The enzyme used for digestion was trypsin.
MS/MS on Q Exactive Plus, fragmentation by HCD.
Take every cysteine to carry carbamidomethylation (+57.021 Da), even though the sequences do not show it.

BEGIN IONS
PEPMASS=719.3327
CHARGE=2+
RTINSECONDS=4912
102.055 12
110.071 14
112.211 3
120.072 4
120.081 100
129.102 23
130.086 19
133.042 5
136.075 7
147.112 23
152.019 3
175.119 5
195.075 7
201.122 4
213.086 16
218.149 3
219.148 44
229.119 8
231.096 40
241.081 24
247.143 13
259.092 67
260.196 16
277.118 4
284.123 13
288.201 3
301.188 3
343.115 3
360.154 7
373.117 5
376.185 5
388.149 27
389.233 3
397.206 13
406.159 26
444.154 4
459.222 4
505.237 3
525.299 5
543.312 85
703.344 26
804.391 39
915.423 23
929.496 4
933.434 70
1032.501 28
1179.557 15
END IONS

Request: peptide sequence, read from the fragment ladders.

The precursor appears at m/z 719.3327 with charge 2+; its neutral mass is 1436.651 Da.

The y ladder begins at 19.018 (water plus a proton) and is read from the C-terminus:
y1 147.112: +128.094 = K
y2 260.196: +113.084 = L/I
y3 389.233: +129.037 = E
y5 543.312: +154.079 = a gap (could be G + P, in either order)
y6 703.344: +160.032 = C(+57.02)
y7 804.391: +101.047 = T
y8 933.434: +129.043 = E
y9 1032.501: +99.067 = V
y10 1179.557: +147.056 = F
The whole peptide (MH+) lies 258.10 above the last y ion, matching a mass that would fit E + E

The b series goes from the N-terminus, and its starting value is a proton (1.007):
b2 259.092: +258.085 = a mass that would fit E + E
b3 406.159: +147.067 = F

Partial sequence: (258.085 Da)FVETC(154.079 Da)ELK. Read L as L or I.

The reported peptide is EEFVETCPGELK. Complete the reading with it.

EE accounts for the 258.085 gap (calc. 258.085).
PG accounts for the 154.079 gap (calc. 154.074).
Calculated mass 1436.649 Da; observed 1436.651 Da.

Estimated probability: 99%
Peak assignments:
- 147.112: y1
- 260.196: y2
- 389.233: y3
- 543.312: y5
- 703.344: y6
- 804.391: y7
- 933.434: y8
- 1032.501: y9
- 1179.557: y10
- 259.092: b2
- 406.159: b3
- 129.102: y1-18
- 130.086: y1-17
- 525.299: y5-18
- 915.423: y8-18
- 241.081: b2-18
- 388.149: b3-18
- 102.055: a1
- 231.096: a2
- 201.122: VE-28 internal
- 219.148: FV-28 internal
- 229.119: VE internal
- 247.143: FV internal
- 277.118: EF internal
- 284.123: PGE internal
- 376.185: EFV internal
- 397.206: PGEL internal
- 444.154: CPGE internal
- 120.081: immonium F
- 133.042: immonium C(cam)